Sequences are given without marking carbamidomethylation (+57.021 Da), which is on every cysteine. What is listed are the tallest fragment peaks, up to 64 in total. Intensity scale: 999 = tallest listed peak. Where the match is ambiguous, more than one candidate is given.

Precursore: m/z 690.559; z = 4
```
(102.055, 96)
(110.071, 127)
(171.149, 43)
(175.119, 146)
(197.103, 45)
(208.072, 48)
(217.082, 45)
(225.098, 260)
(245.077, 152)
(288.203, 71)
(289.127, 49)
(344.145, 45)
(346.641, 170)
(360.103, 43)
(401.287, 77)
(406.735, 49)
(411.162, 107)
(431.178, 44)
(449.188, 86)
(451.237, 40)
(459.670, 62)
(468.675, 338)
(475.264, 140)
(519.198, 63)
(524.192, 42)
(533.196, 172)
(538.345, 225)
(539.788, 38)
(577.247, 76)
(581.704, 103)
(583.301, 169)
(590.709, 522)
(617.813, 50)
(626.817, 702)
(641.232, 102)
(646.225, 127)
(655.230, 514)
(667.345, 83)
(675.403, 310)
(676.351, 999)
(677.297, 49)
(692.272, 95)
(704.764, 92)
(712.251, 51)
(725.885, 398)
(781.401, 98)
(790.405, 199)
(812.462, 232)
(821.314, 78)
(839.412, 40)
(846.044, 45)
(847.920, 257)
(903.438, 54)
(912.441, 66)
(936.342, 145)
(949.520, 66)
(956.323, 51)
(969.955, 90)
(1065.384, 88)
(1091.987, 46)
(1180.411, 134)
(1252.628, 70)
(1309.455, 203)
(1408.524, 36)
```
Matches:
1. SHSHQDEDEDEVVSSEHHHHILR: 99%
PTMs: none; Formula: C113H167N39O43; Theoretical neutral mass: 2758.2080 Da; Explained intensity: 95%; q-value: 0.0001; Protein match: Sarcoplasmic reticulum histidine-rich calcium-binding protein (HRC, P23327); Organism: Homo sapiens; Observed mass: 2758.207 Da; Residues the ladder does not order: S1-H2, S3-H4
Fragment ions: y1 = 175.12, y2 = 288.20, y3 = 401.29, y4 = 538.35, y5 = 675.40, y6 = 812.46, y6^2+ = 406.74, y7 = 949.52, y7^2+ = 475.26, y8^2+ = 539.79, y9^2+ = 583.30, y10 = 1252.63, y10^2+ = 626.82, y11^2+ = 676.35, y11^3+ = 451.24, y12^2+ = 725.89, y13^2+ = 790.41, y14^2+ = 847.92, y15^2+ = 912.44, y16^2+ = 969.96, y18^2+ = 1091.99, b2 = 225.10, b4 = 449.19, b5 = 577.25, b5^2+ = 289.13, b6 = 692.27, b6^2+ = 346.64, b7 = 821.31, b7^2+ = 411.16, b8 = 936.34, b8^2+ = 468.68, b9 = 1065.38, b9^2+ = 533.20, b10 = 1180.41, b10^2+ = 590.71, b11 = 1309.46, b11^2+ = 655.23, b12 = 1408.52, b12^2+ = 704.76, y10-H2O^2+ = 617.81, y11-H2O^2+ = 667.35, y13-H2O^2+ = 781.40, y14-NH3^2+ = 839.41, y15-H2O^2+ = 903.44, b4-H2O = 431.18, b8-H2O^2+ = 459.67, b9-H2O^2+ = 524.19, b10-H2O^2+ = 581.70, b11-H2O^2+ = 646.23, a2 = 197.10, internal SE = 217.08, internal DE = 245.08, internal DEV = 344.15, internal DED = 360.10, E immonium = 102.06, H immonium = 110.07

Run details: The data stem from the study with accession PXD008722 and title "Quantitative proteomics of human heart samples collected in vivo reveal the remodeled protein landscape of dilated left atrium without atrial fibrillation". Sample organism: Homo sapiens. The sample: material: right atrium biopsy; clinical group: mitral valve regurgitation; fraction: 10. For digestion, trypsin was used. Data were collected with HCD fragmentation on Q Exactive.